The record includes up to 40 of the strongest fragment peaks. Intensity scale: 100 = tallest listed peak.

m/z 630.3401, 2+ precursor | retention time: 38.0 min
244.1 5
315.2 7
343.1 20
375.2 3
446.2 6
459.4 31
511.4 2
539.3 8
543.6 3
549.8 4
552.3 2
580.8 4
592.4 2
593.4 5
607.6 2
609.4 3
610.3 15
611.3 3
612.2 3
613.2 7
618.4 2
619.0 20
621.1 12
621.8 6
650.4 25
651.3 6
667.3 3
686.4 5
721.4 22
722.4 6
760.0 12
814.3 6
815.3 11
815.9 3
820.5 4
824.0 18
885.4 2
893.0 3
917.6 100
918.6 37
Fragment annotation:
y3+: 375.2
y4+: 446.2
y5+: 593.4
y6+: 650.4
y7+: 721.4
y8+: 820.5
y9+: 917.6
y9++: 459.4
y11++: 552.3
b4+: 343.1
b6+: 539.3
b7+: 610.3
b8+: 667.3
b10+: 885.4
b7-H2O+: 592.4
a4+: 315.2
a6+: 511.4
precursor-H2O++: 621.1
b7+ iso1: 611.3
y6+ iso1: 651.3
y7+ iso1: 722.4
y9+ iso1: 918.6
Peptide: VGGEPVAGFATVR (very strong)
Calculated monoisotopic mass: 1258.6670 Da
Share of listed intensity explained: 73%
Cleavages seen: 8 of 12
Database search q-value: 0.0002
Precursor neutral mass: 1258.666 Da
Order not shown by the fragments: V1-G2, G3-E4, T11-R13

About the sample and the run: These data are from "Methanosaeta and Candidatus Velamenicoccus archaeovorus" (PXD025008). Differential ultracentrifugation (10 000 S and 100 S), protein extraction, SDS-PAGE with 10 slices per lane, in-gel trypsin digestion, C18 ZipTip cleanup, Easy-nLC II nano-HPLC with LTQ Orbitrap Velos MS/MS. Sample conditions: run type: fraction series; organism: Methanosaeta and Candidatus Velamenicoccus archaeovorus (enrichment culture); material: cells; medium: methanogenic medium with limonene as carbon source; extract: 10 000 S pellet (10kS cells); fraction: gel slice 01. The protease used was trypsin. Setup: LTQ Orbitrap Velos, CID. The fragment scans are low resolution (about ±0.5 m/z).